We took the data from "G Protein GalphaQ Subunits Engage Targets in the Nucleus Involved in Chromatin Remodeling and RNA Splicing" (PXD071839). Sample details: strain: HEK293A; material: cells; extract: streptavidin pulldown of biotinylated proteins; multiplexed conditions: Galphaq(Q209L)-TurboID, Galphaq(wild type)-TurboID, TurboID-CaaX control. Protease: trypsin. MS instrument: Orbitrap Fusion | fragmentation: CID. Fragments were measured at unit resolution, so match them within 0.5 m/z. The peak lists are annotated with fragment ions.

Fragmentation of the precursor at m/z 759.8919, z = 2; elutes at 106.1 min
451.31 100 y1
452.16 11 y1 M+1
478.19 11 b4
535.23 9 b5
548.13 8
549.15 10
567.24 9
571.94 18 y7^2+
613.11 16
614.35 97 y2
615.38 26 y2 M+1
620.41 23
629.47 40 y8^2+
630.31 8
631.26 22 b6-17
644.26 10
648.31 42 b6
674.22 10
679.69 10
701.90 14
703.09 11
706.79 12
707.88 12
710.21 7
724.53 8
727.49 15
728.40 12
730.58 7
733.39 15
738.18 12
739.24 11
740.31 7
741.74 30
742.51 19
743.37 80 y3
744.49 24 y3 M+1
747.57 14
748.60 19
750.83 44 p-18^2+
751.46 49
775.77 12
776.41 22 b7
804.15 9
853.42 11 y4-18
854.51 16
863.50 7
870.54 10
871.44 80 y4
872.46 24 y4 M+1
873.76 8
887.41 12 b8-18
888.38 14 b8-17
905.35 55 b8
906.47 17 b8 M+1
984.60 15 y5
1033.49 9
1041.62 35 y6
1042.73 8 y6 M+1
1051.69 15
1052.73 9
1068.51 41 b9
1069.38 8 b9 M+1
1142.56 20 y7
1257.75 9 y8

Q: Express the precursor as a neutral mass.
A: 1517.769 Da, obtained as 2 × (m/z − 1.00728).

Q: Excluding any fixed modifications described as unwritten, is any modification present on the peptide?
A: Yes. What should be reported: a TMTpro tag on K10.

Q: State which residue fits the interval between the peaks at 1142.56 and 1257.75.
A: The gap amounts to 115.19; the matching residue is aspartate (D) at residue mass 115.03.

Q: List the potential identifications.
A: NFDTGLQEYK[TMTpro]
Confidence in the match: secure, 99%

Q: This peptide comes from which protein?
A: Occludin (OCLN, Q16625), residues 435 to 444.

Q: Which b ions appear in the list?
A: b4, b5, b6, b7, b8 and b9.

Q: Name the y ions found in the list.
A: y1, y2, y3, y4, y5, y6, y7 and y8.

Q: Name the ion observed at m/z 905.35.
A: The peak at m/z 905.35 is the ion b8, which here means the first 8 residues (NFDTGLQE), charge 1+.